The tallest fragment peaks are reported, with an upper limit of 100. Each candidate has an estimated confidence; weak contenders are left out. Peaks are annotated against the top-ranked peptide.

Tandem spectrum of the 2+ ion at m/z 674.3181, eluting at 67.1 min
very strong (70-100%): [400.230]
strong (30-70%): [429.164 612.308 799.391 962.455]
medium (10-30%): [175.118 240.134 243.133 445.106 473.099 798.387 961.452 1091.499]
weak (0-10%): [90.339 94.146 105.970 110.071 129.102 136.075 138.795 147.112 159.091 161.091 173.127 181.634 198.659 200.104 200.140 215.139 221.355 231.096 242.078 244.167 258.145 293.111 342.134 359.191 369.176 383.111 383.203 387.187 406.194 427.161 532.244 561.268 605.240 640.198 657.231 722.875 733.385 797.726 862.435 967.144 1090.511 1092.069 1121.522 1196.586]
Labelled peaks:
ion	m/z
y3	400.230
y5	612.308
y6	798.387
b3-H2O	240.134
int. IE	243.133
y7	961.452
y1	175.118
immonium W	159.091
b3	258.145
b4	387.187
immonium Y	136.075
a4	359.191
y3-NH3	383.203
b4-H2O	369.176
int. EY	293.111
b5-H2O	532.244
int. IE-CO	215.139
Best hit: GSIEYWPDPQR (99%)
Theoretical neutral mass: 1346.6255 Da | Precursor mass error: -2.9 ppm | Bonds covered: 6 of 10 | Neutral mass: 1346.622 Da | Order taken from the database: G1-I3, P7-D8, P9-Q10

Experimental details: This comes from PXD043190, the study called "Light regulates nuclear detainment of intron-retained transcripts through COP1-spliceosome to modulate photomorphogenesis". Sample: Arabidopsis thaliana. Sample details: genotype: DCS2 overexpression (YFP tag); treatment: immunoprecipitation bait DCS2 (YFP tag). Protease: trypsin. Recorded with HCD fragmentation (instrument: Orbitrap Fusion).